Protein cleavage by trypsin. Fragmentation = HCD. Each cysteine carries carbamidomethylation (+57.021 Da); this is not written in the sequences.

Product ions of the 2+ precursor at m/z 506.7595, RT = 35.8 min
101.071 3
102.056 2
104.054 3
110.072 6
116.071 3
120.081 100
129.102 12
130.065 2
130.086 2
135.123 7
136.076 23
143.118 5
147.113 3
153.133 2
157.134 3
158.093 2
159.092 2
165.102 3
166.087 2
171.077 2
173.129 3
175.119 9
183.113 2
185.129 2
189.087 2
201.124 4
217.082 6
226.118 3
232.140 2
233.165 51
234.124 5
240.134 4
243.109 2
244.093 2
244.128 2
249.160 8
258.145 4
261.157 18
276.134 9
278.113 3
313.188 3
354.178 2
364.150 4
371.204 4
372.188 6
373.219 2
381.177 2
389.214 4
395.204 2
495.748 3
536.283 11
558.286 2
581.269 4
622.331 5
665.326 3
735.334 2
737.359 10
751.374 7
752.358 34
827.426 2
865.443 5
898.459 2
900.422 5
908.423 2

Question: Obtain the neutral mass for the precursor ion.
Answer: With 1.00728 as the proton mass, (m/z − 1.00728) × 2 = 1011.504 Da.

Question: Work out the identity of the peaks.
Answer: 147.11: y1 +K | 389.21: y3 +QN | 536.28: y4 +F | 665.33: y5 +E | 865.44: y7 +LS | 261.16: b2 +FL | 752.36: b6 | 129.10: y1-H2O | 130.09: y1-NH3 | 244.13: y2-NH3 | 371.20: y3-H2O | 372.19: y3-NH3 | 735.33: b6-NH3 | 233.17: a2 | 173.13: internal-LS-CO | 183.11: internal-LS-H2O | 189.09: internal-SE-CO | 201.12: internal-LS | 217.08: internal-SE | 243.11: internal-QN | 276.13: internal-FQ | 364.15: internal-SEF | 101.07: imm Q | 102.06: imm E | 120.08: imm F

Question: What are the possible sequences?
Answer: FLSEFQNK, confident, 99%

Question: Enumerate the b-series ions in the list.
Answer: b2 and b6.

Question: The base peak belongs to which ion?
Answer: What appears at m/z 120.081 is imm F, namely the immonium ion of phenylalanine.

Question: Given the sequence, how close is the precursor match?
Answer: The m/z calculates to 506.7585, so the error is +1.9 ppm.